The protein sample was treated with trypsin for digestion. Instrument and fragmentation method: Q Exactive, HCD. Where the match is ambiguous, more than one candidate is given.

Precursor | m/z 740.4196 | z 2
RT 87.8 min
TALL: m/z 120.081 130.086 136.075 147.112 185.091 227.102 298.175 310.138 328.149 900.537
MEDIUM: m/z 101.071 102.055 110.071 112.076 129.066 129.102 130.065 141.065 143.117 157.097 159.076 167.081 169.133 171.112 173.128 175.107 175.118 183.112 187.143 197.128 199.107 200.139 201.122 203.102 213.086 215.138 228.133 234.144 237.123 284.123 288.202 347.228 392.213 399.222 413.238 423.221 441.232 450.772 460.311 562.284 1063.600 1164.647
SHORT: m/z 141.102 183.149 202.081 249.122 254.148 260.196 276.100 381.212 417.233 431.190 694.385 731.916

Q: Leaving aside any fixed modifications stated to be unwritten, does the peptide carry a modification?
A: No, nothing to report.

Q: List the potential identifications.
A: TTLTYPETIISLK
Estimated probability: 99%

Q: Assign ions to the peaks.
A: y1 = 147.112, y2 = 260.196, y3 = 347.228, y4 = 460.311, y8 = 900.537, y8++ = 450.772, y9 = 1063.600, y10 = 1164.647, b2 = 203.102, b4 = 417.233, y1-H2O = 129.102, y1-NH3 = 130.086, b2-H2O = 185.091, b3-H2O = 298.175, b4-H2O = 399.222, b5-H2O = 562.284, a2 = 175.107, internal IS-CO = 173.128, internal IS-H2O = 183.112, internal TL-CO = 187.143, internal TL-H2O = 197.128, internal PE-CO = 199.107, internal IS = 201.122, internal TL = 215.138, internal PE = 227.102, internal PET-H2O = 310.138, internal PET = 328.149, internal PETI = 441.232, imm(E) = 102.055, imm(Y) = 136.075

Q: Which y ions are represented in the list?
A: y1, y2, y3, y4, y8, y9 and y10.

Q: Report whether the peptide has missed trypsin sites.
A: No.

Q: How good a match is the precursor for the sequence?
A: With a calculated m/z of 740.4189, the error comes to +1.0 ppm.